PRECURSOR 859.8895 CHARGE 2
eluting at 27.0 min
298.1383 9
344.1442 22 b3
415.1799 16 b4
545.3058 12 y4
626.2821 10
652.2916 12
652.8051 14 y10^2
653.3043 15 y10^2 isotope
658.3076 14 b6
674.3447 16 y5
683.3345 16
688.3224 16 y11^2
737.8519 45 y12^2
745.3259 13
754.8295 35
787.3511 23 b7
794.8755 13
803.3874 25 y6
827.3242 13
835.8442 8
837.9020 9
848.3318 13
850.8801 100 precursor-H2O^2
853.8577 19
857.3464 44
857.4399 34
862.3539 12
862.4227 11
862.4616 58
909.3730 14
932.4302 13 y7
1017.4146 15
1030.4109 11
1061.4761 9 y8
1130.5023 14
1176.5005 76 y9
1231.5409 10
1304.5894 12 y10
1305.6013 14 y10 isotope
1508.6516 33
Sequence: EDVAKDEEEEELQR
Est. probability: 99%
PTMs: none
Elemental formula: C69H111N19O32
Calculated monoisotopic mass: 1717.7643 Da
Precursor error: +0.1 ppm
Backbone bonds with an ion: 9 of 13
Neutral mass: 1717.764 Da
Residues the ladder does not order: E1-D2, E11-R14

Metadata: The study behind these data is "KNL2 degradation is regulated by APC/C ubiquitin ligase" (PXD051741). The sample was taken from Arabidopsis thaliana. Digest: trypsin. The experiment used maXis as its mass spectrometer.